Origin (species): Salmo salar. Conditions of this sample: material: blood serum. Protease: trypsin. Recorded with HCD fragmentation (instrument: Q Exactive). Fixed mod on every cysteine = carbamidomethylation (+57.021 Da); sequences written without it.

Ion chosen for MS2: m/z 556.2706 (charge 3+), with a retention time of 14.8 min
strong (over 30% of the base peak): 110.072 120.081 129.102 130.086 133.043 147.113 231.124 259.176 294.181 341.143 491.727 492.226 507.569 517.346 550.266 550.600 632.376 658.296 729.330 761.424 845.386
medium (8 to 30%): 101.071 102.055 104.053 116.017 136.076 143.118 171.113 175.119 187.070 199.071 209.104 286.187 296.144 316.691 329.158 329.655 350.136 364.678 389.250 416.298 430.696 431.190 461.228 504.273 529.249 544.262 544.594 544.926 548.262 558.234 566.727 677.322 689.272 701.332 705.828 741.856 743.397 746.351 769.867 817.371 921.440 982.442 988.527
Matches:
1. QGFRGEACEDTLRK, 99%
Monoisotopic mass: 1665.7893 Da
Precursor error: +0.4 ppm
Intensity explained: 56%
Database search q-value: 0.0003
Protein: Complement component C8 alpha chain (c8a, A0A1S3LZ65)
Location: 553-566
Protein's organism: Salmo salar
Measured neutral mass: 1665.790 Da
What each peak is: 101.07 (a_1), 102.06 (imm E), 120.08 (imm F), 129.10 (y_1-H2O), 130.09 (y_1-NH3), 133.04 (imm C(cam)), 147.11 (y_1), 187.07 (int. GE), 259.18 (y_4 2+), 286.19 (y_2-NH3), 316.69 (y_5 2+), 329.16 (b_6-H2O 2+), 329.66 (b_6-NH3 2+), 364.68 (b_7-H2O 2+), 416.30 (y_3), 461.23 (y_7 2+), 517.35 (y_4), 529.25 (b_5-NH3), 550.27 (parent-H2O 3+), 550.60 (parent-NH3 3+), 566.73 (b_10-H2O 2+), 632.38 (y_5), 658.30 (b_6-NH3), 729.33 (b_7-NH3), 743.40 (y_6-H2O), 746.35 (b_7), 761.42 (y_6), 769.87 (y_13 2+), 921.44 (y_7)